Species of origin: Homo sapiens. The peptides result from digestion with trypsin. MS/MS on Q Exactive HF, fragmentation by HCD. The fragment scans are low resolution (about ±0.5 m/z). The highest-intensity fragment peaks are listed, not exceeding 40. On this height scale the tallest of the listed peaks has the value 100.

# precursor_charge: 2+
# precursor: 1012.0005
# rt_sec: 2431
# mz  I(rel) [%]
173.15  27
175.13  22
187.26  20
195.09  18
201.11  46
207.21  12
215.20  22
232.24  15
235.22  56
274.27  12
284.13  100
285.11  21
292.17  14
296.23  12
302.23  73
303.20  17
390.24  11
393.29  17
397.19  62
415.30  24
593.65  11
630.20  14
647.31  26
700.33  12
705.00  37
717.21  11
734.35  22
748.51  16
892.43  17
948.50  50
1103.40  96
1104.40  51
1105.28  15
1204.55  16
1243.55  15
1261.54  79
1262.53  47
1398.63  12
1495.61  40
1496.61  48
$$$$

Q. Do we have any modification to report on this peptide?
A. Yep: carbamidomethylation on C16.

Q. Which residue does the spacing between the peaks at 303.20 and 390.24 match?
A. With a residue mass of 87.03, serine (S) matches the gap of 87.04.

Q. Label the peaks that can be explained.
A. 173.15 = a2 | 175.13 = y1 | 201.11 = b2 | 274.27 = a3 | 284.13 = b3-H2O | 302.23 = b3 | 303.20 = y2 | 390.24 = y3 | 397.19 = b4-H2O | 415.30 = b4 | 630.20 = y5-NH3 | 647.31 = y5 | 734.35 = y6 | 748.51 = y14^2 | 892.43 = y8 | 1103.40 = y10 | 1104.40 = y10 iso1 | 1204.55 = y11 | 1243.55 = y12-H2O | 1261.54 = y12 | 1262.53 = y12 iso1 | 1398.63 = y13 | 1495.61 = y14

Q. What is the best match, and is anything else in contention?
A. SLTLLPHGTPNSASPC(cam)SQR
Reliability: 99%

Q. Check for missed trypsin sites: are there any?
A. No missed sites.

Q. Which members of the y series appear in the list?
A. y1, y2, y3, y5, y6, y8, y10, y11, y12, y13 and y14.